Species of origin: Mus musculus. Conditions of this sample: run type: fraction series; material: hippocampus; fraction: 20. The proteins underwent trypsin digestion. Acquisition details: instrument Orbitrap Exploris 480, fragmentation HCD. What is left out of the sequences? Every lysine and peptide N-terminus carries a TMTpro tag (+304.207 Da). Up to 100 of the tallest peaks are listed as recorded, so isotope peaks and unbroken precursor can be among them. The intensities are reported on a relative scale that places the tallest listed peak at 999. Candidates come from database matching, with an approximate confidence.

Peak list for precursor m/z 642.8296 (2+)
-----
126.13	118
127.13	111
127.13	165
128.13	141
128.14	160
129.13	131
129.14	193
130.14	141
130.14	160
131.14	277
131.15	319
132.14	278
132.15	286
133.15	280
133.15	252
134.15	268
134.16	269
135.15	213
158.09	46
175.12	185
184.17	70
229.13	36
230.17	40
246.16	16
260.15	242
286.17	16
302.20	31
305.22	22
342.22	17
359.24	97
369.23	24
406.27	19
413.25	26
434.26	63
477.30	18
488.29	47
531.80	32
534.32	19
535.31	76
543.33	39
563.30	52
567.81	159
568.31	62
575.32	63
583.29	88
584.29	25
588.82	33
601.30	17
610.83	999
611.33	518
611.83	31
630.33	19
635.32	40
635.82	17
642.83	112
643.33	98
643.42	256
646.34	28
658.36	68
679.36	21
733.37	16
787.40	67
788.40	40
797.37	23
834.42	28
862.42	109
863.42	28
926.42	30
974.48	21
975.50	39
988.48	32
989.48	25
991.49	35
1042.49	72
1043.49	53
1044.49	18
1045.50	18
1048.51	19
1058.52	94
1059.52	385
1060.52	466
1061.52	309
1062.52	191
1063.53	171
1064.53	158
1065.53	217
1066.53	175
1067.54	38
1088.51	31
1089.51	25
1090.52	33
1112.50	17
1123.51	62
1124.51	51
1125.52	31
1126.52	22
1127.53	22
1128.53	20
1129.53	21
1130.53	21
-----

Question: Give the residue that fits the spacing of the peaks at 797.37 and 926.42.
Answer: The spacing of 129.05 matches glutamate (E), whose residue mass is 129.04.

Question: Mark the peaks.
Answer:
- 126.13: reporter ion
- 127.13: reporter ion
- 127.13: reporter ion
- 128.13: reporter ion
- 128.14: reporter ion
- 129.13: reporter ion
- 129.14: reporter ion
- 130.14: reporter ion
- 130.14: reporter ion
- 131.14: reporter ion
- 131.15: reporter ion
- 132.14: reporter ion
- 132.15: reporter ion
- 133.15: reporter ion
- 133.15: reporter ion
- 134.15: reporter ion
- 134.16: reporter ion
- 135.15: reporter ion
- 158.09: y1-17
- 175.12: y1
- 229.13: y2-17
- 246.16: y2
- 305.22: whole tag
- 342.22: y3-17
- 359.24: y3
- 406.27: a1
- 434.26: b1
- 488.29: y4
- 535.31: a2
- 563.30: b2
- 575.32: y5
- 610.83: precursor-64^2+
- 611.33: precursor-64^2+ 13C
- 611.83: precursor-64^2+ 13C2
- 642.83: precursor^2+
- 643.33: precursor^2+ 13C
- 646.34: b3-64
- 658.36: y6-64
- 733.37: b4-64
- 787.40: y7-64
- 788.40: y7-64 13C
- 797.37: b4
- 862.42: b5-64
- 863.42: b5-64 13C
- 926.42: b5
- 975.50: b6-64

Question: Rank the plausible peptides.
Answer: EEM[+15.9949]SELAR
Assignment confidence: confident, 99%

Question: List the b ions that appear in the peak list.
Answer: b1, b2, b4 and b5.

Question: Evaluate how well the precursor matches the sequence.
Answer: theoretical_mz=642.8249; error=+7.3 ppm.

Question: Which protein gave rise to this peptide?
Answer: Unconventional myosin-XVIIIa (Myo18a, Q9JMH9), residues 1881 to 1888.

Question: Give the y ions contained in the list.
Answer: y1, y2, y3, y4 and y5.